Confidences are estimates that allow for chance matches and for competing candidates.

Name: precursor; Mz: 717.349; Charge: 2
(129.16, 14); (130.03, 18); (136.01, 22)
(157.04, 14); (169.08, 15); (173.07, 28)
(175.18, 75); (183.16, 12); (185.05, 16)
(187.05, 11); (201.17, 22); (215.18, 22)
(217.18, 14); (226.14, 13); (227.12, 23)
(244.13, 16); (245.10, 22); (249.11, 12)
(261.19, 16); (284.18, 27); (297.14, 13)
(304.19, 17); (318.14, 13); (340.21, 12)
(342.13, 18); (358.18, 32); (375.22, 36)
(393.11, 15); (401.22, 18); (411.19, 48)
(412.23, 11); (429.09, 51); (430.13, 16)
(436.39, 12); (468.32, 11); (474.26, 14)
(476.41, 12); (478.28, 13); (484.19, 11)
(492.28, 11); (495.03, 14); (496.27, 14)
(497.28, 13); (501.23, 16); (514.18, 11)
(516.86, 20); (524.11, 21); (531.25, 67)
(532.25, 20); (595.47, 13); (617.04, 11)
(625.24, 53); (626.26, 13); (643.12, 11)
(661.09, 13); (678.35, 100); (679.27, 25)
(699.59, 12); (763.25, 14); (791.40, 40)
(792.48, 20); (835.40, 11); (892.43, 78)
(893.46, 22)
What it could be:
  [Dehydrated]-EDDSLTIFGVAER (99%)
Monoisotopic mass: 1432.6834 Da; Intensity explained: 58%; Bond coverage: 11 of 12; Measured neutral mass: 1432.683 Da
Explained peaks: 175.18: y1 | 227.12: b2 | 304.19: y2 | 342.13: b3 | 358.18: y3-NH3 | 375.22: y3 | 401.22: a4 | 411.19: b4-H2O | 412.23: b4-H2O isotope | 429.09: b4 | 430.13: b4 isotope | 474.26: y4 | 514.18: a5 | 524.11: b5-H2O | 531.25: y5 | 532.25: y5 isotope | 625.24: b6-H2O | 626.26: b6-H2O isotope | 678.35: y6 | 679.27: y6 isotope | 791.40: y7 | 792.48: y7 isotope | 892.43: y8 | 893.46: y8 isotope

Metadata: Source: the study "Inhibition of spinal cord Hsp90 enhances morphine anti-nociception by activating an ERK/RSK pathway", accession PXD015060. This sample is of Mus musculus origin. Experimental condition: material: spinal cord lysate; extract: SDS-PAGE gel slice, in-gel trypsin digest. What were the spectra measured on? Orbitrap Fusion Lumos. Fragment tolerance: 0.5 m/z.